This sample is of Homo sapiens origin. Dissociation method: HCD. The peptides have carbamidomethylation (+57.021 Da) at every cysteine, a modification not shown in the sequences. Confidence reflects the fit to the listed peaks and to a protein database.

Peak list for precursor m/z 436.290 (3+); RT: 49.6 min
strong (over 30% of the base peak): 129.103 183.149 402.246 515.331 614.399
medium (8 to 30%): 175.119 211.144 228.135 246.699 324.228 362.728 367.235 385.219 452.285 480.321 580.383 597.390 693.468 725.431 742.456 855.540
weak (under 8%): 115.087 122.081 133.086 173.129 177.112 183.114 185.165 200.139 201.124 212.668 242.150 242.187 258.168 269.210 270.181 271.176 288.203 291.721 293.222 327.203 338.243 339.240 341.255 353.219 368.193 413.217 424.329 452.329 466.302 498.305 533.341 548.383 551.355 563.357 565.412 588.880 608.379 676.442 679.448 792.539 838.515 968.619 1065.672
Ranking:
1. IKPILQVINIR 99%
Modified residues: none | Calculated monoisotopic mass: 1305.8496 Da | Bonds covered: 10 of 10 | Source protein: Replication protein A 70 kDa DNA-binding subunit (RPA1, P27694)
Marked peaks:
175.119	y(1)
183.149	int PI-CO
200.139	int QV-CO
211.144	int PI
228.135	int QV
242.150	int LQ
242.187	b(2)
258.168	y(4)++
271.176	y(2)-NH3
288.203	y(2)
324.228	int PIL
327.203	int VIN
339.240	b(3)
385.219	y(3)-NH3
402.246	y(3)
424.329	a(4)
452.285	int PILQ
452.329	b(4)
498.305	y(4)-NH3
515.331	y(4)
533.341	y(9)++
548.383	b(5)-NH3
551.355	int PILQV
565.412	b(5)
588.880	y(10)-NH3++
597.390	y(10)++
614.399	y(5)
676.442	b(6)-NH3
693.468	b(6)
725.431	y(6)-NH3
742.456	y(6)
792.539	b(7)
838.515	y(7)-NH3
855.540	y(7)
968.619	y(8)
1065.672	y(9)